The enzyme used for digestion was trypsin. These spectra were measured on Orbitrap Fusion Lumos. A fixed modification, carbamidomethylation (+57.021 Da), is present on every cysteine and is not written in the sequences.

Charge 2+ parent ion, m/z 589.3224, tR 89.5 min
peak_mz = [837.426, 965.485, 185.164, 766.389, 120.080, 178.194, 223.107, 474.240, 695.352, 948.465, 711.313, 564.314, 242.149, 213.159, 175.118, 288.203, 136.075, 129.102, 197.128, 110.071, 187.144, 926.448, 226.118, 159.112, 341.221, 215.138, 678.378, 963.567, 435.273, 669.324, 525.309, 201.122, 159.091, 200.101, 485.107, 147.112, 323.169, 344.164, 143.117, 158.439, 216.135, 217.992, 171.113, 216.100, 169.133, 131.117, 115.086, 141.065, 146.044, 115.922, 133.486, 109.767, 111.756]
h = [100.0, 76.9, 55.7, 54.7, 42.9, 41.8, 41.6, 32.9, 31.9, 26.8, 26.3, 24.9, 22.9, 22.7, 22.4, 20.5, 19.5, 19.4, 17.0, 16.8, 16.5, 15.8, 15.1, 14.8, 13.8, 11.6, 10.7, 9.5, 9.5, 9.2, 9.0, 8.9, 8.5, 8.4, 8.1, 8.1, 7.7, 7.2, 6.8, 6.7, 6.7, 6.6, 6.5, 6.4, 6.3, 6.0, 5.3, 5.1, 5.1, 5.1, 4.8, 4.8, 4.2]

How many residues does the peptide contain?
The peptide is 10 residues long.

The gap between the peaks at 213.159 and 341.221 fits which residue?
Difference 128.062, in line with glutamine (Q) (residue mass 128.059).

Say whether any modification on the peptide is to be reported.
No reportable modification.

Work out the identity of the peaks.
175.118 → y1+
288.203 → y2+
435.273 → y3+
564.314 → y4+
695.352 → y5+
766.389 → y6+
837.426 → y7+
965.485 → y8+
213.159 → b2+
341.221 → b3+
948.465 → y8-NH3+
474.240 → y8-H2O++
185.164 → a2+
200.101 → internal QA
242.149 → internal LQ
120.080 → imm F

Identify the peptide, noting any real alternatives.
VLQAAMEFIR [secure]

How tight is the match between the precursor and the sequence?
The m/z should be 589.3235 in theory, so the error is -1.9 ppm.